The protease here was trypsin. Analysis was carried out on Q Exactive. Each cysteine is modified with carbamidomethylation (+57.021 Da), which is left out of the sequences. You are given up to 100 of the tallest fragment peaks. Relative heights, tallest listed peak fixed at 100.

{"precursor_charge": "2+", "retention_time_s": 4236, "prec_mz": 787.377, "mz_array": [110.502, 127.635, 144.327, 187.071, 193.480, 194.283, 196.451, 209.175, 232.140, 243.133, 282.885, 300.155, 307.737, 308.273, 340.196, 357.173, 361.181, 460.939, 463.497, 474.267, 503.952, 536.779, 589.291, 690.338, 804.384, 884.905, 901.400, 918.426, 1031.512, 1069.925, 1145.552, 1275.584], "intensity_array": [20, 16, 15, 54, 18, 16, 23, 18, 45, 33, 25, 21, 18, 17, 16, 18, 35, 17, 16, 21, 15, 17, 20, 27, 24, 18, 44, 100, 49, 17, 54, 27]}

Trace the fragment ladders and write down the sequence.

The precursor is at m/z 787.377, its charge is 2+, and its neutral mass is 1572.739 Da.

y ladder, read from the C-terminal end, beginning with water plus a proton (19.018):
y2 232.140: +213.122 = a gap, perhaps G + R, or N + V
y3 361.181: +129.041 = E
y4 474.267: +113.086 = L/I
y5 589.291: +115.024 = D
y6 690.338: +101.047 = T
y7 804.384: +114.046 = N
y8 918.426: +114.042 = N
y9 1031.512: +113.086 = L/I
y10 1145.552: +114.040 = N
Final y -> MH+: 428.19 = an unread stretch

b ions: N-terminus first, starting mass one proton (1.007):
b ion 187.071: +186.064 = a gap, perhaps W, or A + D, or E + G
b ion 300.155: +113.084 = L/I

b 300.155 plus y 1145.552 differs from the neutral mass plus two protons by 129.05 = E

Reading, N- to C-terminus: {186.064}LENLNNTDLE{213.122} (unresolved stretches are given as masses). Read L as L or I.

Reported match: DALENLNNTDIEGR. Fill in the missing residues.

Gap 186.064 -> DA (186.064)
Gap 213.122 -> GR (213.123)
Calculated mass 1572.738 Da; observed 1572.739 Da.

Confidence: 99%
Peak labels:
232.14: y2
361.18: y3
474.27: y4
589.29: y5
690.34: y6
804.38: y7
918.43: y8
1031.51: y9
1145.55: y10
187.07: b2
300.16: b3
901.40: y8-17
243.13: int(LE)
357.17: int(LEN)